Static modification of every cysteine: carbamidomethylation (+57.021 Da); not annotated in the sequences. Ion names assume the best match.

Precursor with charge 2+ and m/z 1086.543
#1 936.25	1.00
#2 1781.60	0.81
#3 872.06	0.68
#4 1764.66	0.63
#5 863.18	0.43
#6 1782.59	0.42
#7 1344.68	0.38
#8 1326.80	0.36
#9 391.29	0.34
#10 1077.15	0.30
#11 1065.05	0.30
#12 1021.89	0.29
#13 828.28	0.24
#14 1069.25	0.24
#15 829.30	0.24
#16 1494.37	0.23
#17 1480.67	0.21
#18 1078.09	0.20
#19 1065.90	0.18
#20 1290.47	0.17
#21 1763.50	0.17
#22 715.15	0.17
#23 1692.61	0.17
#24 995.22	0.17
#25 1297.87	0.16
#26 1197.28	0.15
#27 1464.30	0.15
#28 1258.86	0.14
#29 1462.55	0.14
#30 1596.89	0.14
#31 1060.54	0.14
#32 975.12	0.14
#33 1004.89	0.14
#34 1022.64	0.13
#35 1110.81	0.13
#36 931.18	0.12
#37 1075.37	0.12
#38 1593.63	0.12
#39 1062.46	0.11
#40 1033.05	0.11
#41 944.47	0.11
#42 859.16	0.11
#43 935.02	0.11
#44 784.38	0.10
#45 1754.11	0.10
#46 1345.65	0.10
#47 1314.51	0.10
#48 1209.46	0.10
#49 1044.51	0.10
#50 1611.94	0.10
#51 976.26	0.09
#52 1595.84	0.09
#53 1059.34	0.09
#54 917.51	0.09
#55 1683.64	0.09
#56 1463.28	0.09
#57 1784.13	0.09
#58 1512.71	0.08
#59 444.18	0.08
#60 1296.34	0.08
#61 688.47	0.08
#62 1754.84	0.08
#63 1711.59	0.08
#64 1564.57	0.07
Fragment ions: 391.29: y3; 828.28: y8; 1062.46: y10; 1209.46: y11; 936.25: y16 2+; 1021.89: y18 2+; 715.15: b6; 1197.28: b10; 1344.68: b11; 1512.71: b13; 1781.60: b16; 444.18: y4-H2O; 1044.51: y10-H2O; 1595.84: y14-H2O; 1593.63: b14-H2O; 1692.61: b15-H2O; 1764.66: b16-NH3; 1077.15: p-H2O 2+; 1345.65: b11 isotope; 1782.59: b16 isotope
Peptide call: EGDEQRTFFSFPAVVAPFK
Chance of being right: 0.99
Next best: n/a
PTMs: none; Chemical formula: C102H146N24O29; Monoisotopic mass: 2171.0688 Da; Share of listed intensity explained: 45%; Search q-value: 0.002; Neutral mass: 2171.071 Da; Residues the ladder does not order: G2-D3, E4-R6, T7-F8, P12-A13, V14-A16, P17-K19

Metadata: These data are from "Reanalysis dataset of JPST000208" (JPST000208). The material is from Homo sapiens. Conditions of this sample: material: cultured cells; health: colorectal cancer; mixed cell lines: SW480 (non-metastatic) and SW620 (metastatic). Digestion of the proteins employed trypsin. MS/MS acquired on LTQ Orbitrap Velos. The fragment scans are low resolution (about ±0.5 m/z).